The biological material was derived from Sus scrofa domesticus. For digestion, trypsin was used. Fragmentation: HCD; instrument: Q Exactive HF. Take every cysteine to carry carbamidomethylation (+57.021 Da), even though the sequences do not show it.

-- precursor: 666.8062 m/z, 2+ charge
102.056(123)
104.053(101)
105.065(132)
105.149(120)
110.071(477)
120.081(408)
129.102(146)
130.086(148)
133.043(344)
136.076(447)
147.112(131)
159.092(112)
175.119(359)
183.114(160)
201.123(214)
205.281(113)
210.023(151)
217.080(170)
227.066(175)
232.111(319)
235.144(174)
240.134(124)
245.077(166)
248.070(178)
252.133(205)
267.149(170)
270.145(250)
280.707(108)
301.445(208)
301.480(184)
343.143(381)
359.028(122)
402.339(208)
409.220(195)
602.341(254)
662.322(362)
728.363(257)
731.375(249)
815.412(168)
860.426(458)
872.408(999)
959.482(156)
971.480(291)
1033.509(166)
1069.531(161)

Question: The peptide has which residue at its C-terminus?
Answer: R (arginine).

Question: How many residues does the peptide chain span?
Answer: The peptide is 10 residues long.

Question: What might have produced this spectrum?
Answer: EDEVEEWQLR (confidence 0.99)

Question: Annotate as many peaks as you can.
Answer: 175.119 -> y1; 602.341 -> y4; 860.426 -> y6; 245.077 -> b2; 227.066 -> b2-18; 102.056 -> a1; 217.080 -> a2; 159.092 -> imm. W

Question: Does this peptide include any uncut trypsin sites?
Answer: No, none.

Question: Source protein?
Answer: Ezrin (A0A480UUL9), residues 439 to 448 (other genes whose proteins hold it: 5).

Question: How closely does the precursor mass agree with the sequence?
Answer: Theoretical m/z 666.8070; mass error -1.1 ppm.